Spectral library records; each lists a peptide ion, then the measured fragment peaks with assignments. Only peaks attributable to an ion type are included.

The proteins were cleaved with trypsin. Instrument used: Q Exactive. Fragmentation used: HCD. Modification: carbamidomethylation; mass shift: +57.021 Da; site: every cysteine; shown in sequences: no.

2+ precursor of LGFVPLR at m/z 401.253
```text
70.066 → 999 [imm. P]
72.081 → 154 [imm. V]
86.097 → 866 [imm. L/I]
120.081 → 428 [imm. F]
143.118 → 103 [a2]
158.092 → 10 [y1-NH3]
171.112 → 106 [b2]
175.119 → 208 [y1]
183.149 → 613 [internal PL-CO]
197.128 → 12 [internal VP]
205.097 → 11 [internal GF]
211.144 → 193 [internal PL]
219.149 → 107 [internal FV-CO]
247.143 → 18 [internal FV]
288.203 → 25 [y2]
318.180 → 105 [b3]
367.246 → 18 [y3-H2O]
368.228 → 43 [y3-NH3]
385.255 → 380 [y3]
484.324 → 145 [y4]
631.392 → 92 [y5]
688.412 → 206 [y6]
```
Probability correct: 99%

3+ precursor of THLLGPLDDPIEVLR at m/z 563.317
```text
155.081 → 37 [internal GP]
158.092 → 29 [y1-NH3]
175.119 → 192 [y1]
183.149 → 316 [internal PL-CO]
185.092 → 57 [internal DP-CO]
201.124 → 64 [internal LD-CO]
211.144 → 143 [internal PL]
213.087 → 31 [internal DP]
229.118 → 32 [internal LD]
231.061 → 49 [internal DD]
239.114 → 307 [b2]
268.166 → 32 [internal LGP]
271.176 → 40 [y2-NH3]
288.203 → 74 [y2]
310.181 → 203 [b6++]
326.170 → 90 [internal PLD]
328.115 → 28 [internal DDP]
340.186 → 84 [internal PIE]
352.197 → 450 [b3]
363.728 → 819 [y6++]
366.724 → 39 [b7++]
383.189 → 90 [internal GPLD]
387.271 → 223 [y3]
421.244 → 90 [y7++]
437.285 → 35 [a4]
441.197 → 71 [internal PLDD]
465.282 → 268 [b4]
472.746 → 28 [b9-H2O++]
481.751 → 48 [b9++]
494.311 → 37 [a5]
498.302 → 77 [y4-H2O]
504.290 → 34 [b5-H2O]
516.314 → 999 [y4]
522.303 → 854 [b5]
530.274 → 41 [b10++]
619.353 → 88 [b6]
629.397 → 535 [y5]
704.444 → 34 [a7]
726.449 → 997 [y6]
732.440 → 121 [b7]
841.475 → 187 [y7]
847.466 → 135 [b8]
944.484 → 75 [b9-H2O]
956.505 → 260 [y8]
962.492 → 371 [b9]
1069.589 → 31 [y9]
```
Probability correct: 99%